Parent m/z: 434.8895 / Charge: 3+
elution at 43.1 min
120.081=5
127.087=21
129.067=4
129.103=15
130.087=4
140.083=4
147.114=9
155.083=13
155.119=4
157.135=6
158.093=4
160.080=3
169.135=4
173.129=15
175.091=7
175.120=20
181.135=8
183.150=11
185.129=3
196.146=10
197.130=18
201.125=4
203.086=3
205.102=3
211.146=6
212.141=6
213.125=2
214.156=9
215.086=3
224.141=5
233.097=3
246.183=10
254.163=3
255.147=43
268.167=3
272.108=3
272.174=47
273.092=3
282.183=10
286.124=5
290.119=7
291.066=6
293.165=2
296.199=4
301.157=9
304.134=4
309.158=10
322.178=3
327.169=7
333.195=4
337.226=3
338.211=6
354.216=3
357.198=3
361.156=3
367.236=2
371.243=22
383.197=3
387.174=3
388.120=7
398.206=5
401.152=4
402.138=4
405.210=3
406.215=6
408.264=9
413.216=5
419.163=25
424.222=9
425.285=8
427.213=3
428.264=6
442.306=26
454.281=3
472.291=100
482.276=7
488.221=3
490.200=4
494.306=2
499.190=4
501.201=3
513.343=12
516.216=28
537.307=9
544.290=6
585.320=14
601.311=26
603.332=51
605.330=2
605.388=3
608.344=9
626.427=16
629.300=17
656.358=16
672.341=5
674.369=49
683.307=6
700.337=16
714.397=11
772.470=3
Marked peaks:
  175.120 y1 +R
  272.174 y2 +P
  371.243 y3 +V
  472.291 y4 +T
  603.332 y5 +M
  674.369 y6 +A
  290.119 b2 +KC[Carboxymethyl]
  419.163 b3 +E
  516.216 b4 +P
  629.300 b5 +I
  700.337 b6 +A
  158.093 y1-NH3
  254.163 y2-H2O
  255.147 y2-NH3
  354.216 y3-NH3
  454.281 y4-H2O
  585.320 y5-H2O
  293.165 y5-H2O^2+
  656.358 y6-H2O
  272.108 b2-H2O
  273.092 b2-NH3
  401.152 b3-H2O
  402.138 b3-NH3
  499.190 b4-NH3
  683.307 b6-NH3
  488.221 a4
  672.341 a6
  157.135 int IA-CO
  169.135 int VP-CO
  173.129 int TV-CO
  175.091 int AM-CO
  183.150 int PI-CO
  185.129 int IA
  197.130 int VP
  201.125 int TV
  203.086 int AM
  205.102 int MT-CO
  211.146 int PI
  215.086 int MT-H2O
  233.097 int MT
  282.183 int PIA
  286.124 int AMT-H2O
  291.066 int C[Carboxymethyl]E
  304.134 int AMT
  388.120 int C[Carboxymethyl]EP
  501.201 int C[Carboxymethyl]EPI
Suggested sequence: KC[Carboxymethyl]EPIAMTVPR
Probability: 99%
Modifications: carboxymethylation on C2; Chemical formula: C55H95N15O17S2; Calculated monoisotopic mass: 1301.6472 Da; Share of listed intensity explained: 62%; Bonds covered: 9 of 10; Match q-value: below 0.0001; Source protein: Coronin-1A (Coro1a, O89053); Location: 344-354; Species: Mus musculus; Precursor neutral mass: 1301.647 Da
Probable second peptide in the scan: GPLGPNWK (2+), giving y1 147.114, b2 155.083, b3 268.167, y2 333.195, y4 544.290, y5 601.311, y6 714.397

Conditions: The sample was prepared from Mus musculus. Conditions of this sample: material: CD4+ T cells. Cleaved with trypsin. Instrument for these spectra: Orbitrap Fusion.